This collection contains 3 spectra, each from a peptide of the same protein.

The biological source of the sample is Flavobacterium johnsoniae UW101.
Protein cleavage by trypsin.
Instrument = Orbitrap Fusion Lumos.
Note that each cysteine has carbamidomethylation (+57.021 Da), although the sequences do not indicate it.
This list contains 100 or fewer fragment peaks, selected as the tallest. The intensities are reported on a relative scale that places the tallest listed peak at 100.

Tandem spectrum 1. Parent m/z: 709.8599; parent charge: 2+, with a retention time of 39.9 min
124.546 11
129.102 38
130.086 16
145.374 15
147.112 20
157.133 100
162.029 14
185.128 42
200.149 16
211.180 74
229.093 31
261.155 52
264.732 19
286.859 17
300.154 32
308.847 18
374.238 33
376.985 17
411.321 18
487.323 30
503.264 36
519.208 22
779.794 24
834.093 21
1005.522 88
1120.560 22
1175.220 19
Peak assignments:
129.10	y1-H2O+
130.09	y1-NH3+
147.11	y1+
157.13	a2+
185.13	b2+
261.16	y2+
300.15	b3+
374.24	y3+
487.32	y4+
503.26	y8++
519.21	internal PEEY
1005.52	y8+
Sequence: ALDNPEEYILNK
Assignment confidence: confident, 99%

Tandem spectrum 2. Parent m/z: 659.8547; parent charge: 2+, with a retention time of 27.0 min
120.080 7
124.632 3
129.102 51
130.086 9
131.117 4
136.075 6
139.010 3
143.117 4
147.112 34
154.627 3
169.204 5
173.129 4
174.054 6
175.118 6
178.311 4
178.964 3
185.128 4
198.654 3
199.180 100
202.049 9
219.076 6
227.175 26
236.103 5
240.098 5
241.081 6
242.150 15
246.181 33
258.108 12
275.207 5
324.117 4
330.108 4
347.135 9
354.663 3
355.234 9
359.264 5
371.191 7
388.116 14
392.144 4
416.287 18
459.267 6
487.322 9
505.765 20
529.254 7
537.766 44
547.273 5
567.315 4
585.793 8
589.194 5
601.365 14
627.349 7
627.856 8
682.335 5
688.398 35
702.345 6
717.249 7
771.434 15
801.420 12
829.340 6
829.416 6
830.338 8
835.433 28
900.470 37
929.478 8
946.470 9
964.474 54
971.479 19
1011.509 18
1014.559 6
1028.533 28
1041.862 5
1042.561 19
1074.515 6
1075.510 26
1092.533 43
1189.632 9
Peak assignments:
129.10	y1-H2O+
130.09	y1-NH3+
147.11	y1+
199.18	a2+
227.18	b2+
240.10	internal QE-H2O
242.15	internal IQ
246.18	y2+
258.11	internal QE
355.23	b3+
359.26	y3+
371.19	internal IQE
416.29	y4+
487.32	y5+
537.77	y10-H2O++
567.32	b5-CH4SO+
601.37	y6+
627.86	p-CH4SO++
688.40	y7+
771.43	y8-CH4SO+
835.43	y8+
900.47	y9-CH4SO+
946.47	y9-H2O+
964.47	y9+
1028.53	y10-CH4SO+
1074.52	y10-H2O+
1075.51	y10-NH3+
1092.53	y10+
Sequence: IIQEM[Oxidation]SNAGIVK
Assignment confidence: confident, 99%

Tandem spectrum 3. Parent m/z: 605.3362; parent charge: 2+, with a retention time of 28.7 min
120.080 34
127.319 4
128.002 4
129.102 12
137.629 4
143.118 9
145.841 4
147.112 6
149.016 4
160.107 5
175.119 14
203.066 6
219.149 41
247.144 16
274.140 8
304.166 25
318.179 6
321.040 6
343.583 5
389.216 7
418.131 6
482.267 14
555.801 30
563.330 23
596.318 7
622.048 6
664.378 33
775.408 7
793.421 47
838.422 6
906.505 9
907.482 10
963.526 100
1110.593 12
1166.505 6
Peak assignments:
120.08	imm. F
175.12	y1+
219.15	a2+
247.14	b2+
304.17	b3+
318.18	internal FGL
389.22	internal PYK
482.27	y8++
555.80	y9++
563.33	y4+
664.38	y5+
775.41	y6-H2O+
793.42	y6+
906.51	y7+
963.53	y8+
1110.59	y9+
Sequence: VFGLETPYKR
Assignment confidence: confident, 99%

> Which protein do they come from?
Transcriptional regulator, MarR family (Fjoh_4320, A5FBT9).

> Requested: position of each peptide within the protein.
IIQEMSNAGIVK (104-115), ALDNPEEYILNK (228-239), VFGLETPYKR (327-336).

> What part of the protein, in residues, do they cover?
10% (34 of 345 residues).